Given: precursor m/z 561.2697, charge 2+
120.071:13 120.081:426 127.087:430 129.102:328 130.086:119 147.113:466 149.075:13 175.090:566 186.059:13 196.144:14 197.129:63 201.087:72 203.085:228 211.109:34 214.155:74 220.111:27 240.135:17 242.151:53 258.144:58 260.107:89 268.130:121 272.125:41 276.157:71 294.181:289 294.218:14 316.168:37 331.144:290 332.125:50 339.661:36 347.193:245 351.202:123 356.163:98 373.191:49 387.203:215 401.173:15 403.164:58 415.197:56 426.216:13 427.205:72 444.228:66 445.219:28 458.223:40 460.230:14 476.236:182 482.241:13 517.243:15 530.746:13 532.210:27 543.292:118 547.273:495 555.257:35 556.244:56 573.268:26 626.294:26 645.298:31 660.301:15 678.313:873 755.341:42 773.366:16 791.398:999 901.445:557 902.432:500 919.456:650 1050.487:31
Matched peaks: [(147.113, "y1 +K"), (276.157, "y2 +E"), (347.193, "y3 +A"), (476.236, "y4 +E"), (547.273, "y5 +A"), (678.313, "y6 +M"), (339.661, "y6^2"), (791.398, "y7 +L"), (919.456, "y8 +Q"), (460.230, "y8^2"), (203.085, "b2 +AM"), (331.144, "b3 +Q"), (444.228, "b4 +L"), (129.102, "y1-18"), (130.086, "y1-17"), (258.144, "y2-18"), (458.223, "y4-18"), (660.301, "y6-18"), (901.445, "y8-18"), (902.432, "y8-17"), (517.243, "y9-17^2"), (426.216, "b4-18"), (427.205, "b4-17"), (175.090, "a2"), (201.087, "int AE"), (214.155, "int QL-28"), (242.151, "int QL"), (260.107, "int MQ"), (272.125, "int AEA"), (316.168, "int LMA"), (373.191, "int MQL"), (403.164, "int MAEA")]
Candidates, best first: {"AMQLMAEAEK": 0.99}
Molecular formula: C46H80N12O16S2
Precursor error: -0.7 ppm
Matched intensity: 75%
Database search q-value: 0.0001
Measured neutral mass: 1120.525 Da

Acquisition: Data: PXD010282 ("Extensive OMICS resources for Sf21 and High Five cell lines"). The study's record names Spodoptera frugiperda and Trichoplusia ni. For digestion, trypsin was used. The software merged each recognised isotope cluster into one peak at charge 1.